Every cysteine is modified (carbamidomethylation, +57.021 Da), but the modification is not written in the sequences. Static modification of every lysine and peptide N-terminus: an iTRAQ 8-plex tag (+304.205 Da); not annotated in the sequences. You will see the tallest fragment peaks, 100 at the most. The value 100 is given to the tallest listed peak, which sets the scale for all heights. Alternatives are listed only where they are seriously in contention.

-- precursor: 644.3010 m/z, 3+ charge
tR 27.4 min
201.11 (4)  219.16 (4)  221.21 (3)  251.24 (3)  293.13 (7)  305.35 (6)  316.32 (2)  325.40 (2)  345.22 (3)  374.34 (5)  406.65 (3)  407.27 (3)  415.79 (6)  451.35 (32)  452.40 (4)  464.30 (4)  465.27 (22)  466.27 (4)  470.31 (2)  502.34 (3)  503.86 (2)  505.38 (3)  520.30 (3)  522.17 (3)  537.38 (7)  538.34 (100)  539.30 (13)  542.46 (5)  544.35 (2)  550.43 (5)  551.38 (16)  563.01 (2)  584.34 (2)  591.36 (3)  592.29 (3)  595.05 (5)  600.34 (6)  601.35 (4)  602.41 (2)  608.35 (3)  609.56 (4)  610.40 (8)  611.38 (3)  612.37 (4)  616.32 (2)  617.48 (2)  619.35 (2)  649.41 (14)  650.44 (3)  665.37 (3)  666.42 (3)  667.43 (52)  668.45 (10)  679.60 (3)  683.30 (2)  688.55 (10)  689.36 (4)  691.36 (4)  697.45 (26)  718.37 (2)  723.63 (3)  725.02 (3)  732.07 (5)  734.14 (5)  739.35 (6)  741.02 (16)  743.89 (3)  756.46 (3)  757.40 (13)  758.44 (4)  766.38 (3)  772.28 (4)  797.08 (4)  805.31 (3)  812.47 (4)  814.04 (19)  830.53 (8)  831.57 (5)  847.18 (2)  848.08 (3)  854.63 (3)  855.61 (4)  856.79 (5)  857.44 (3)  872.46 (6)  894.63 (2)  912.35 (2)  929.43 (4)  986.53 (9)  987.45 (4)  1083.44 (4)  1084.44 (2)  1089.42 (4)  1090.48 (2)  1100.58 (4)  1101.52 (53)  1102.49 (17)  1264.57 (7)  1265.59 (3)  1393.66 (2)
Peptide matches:
#1 CYEDNDYESK: 99%
Modifications: only the fixed ones; Molecular formula: C68[13C]14H123N19[15N]2O30S; Matched intensity: 66%; Bond coverage: 8 of 9
Fragment annotation: 538.34 = y(2), 1101.52 = b(6), 667.43 = y(3), 451.35 = y(1), 697.45 = b(8)++, 465.27 = b(1), 1102.49 = b(6) isotope, 551.38 = b(6)++, 741.02 = b(9)++, 649.41 = y(3)-H2O, 757.40 = b(3), 539.30 = y(2) isotope, 668.45 = y(3) isotope, 688.55 = b(8)-H2O++, 986.53 = b(5), 610.40 = b(2)-H2O, 830.53 = y(4), 1264.57 = b(7), 600.34 = a(2), 739.35 = b(3)-H2O, 872.46 = b(4), 831.57 = y(4) isotope, 452.40 = y(1) isotope, 1083.44 = b(6)-H2O, 812.47 = y(4)-H2O, 987.45 = b(5) isotope, 758.44 = b(3) isotope, 466.27 = b(1) isotope, 1265.59 = b(7) isotope, 611.38 = b(2)-H2O isotope, 1393.66 = b(8)

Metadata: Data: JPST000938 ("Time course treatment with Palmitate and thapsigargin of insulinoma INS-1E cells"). This sample is of Rattus rattus origin. Sample details: material: INS-1E insulinoma cells; strain: INS-1E. The peptides come from proteins digested with trypsin. Mass spectrometer: LTQ Orbitrap Velos. Fragmentation method: CID. Low-resolution MS/MS; allow 0.5 m/z on fragment masses.